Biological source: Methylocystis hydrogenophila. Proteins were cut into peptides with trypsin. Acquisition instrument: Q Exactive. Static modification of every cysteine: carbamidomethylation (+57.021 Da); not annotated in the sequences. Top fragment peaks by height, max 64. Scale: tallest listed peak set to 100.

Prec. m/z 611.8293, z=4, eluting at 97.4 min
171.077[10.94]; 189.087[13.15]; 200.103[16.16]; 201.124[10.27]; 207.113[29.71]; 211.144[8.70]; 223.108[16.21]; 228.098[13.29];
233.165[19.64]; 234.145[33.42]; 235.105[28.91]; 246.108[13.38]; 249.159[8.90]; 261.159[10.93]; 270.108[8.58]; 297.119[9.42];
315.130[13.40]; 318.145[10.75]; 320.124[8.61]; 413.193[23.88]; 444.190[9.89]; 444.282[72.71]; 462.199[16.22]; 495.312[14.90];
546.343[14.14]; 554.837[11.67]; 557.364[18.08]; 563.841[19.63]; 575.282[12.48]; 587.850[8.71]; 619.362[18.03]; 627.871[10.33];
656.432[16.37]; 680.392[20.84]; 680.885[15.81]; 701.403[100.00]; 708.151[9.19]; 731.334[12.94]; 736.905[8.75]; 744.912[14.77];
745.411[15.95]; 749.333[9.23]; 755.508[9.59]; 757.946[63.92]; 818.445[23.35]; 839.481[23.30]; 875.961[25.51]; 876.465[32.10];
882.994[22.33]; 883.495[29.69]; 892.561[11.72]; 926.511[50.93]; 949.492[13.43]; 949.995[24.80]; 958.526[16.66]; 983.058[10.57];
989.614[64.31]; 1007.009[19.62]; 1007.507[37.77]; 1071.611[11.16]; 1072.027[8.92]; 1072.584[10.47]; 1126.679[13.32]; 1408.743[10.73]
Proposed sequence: SGTSFLSSYIFQHPHVVLPLSK - 0.99
Modified residues: none | Elemental formula: C115H174N28O31 | Calculated monoisotopic mass: 2443.2900 Da | Matched intensity: 61% | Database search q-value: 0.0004
Assigned peaks:
mz,ion
171.077,int(TS-H2O)
189.087,int(TS)
201.124,int(LS)
211.144,int(LP)
228.098,b3-H2O
233.165,int(FL-CO)
234.145,y2
246.108,b3
261.159,int(FL)
315.130,b4-H2O
413.193,int(FQH)
444.282,y4
462.199,b5-H2O
495.312,y9 2+
546.343,int(PHVVL)
554.837,y10-H2O 2+
557.364,y5
563.841,y10 2+
575.282,b6-H2O
619.362,y11-NH3 2+
627.871,y11 2+
656.432,y6
701.403,y12 2+
755.508,y7
757.946,y13 2+
839.481,y14 2+
882.994,y15 2+
883.495,y15 2+ isotope
892.561,y8
926.511,y16 2+
983.058,y17 2+
989.614,y9
1126.679,y10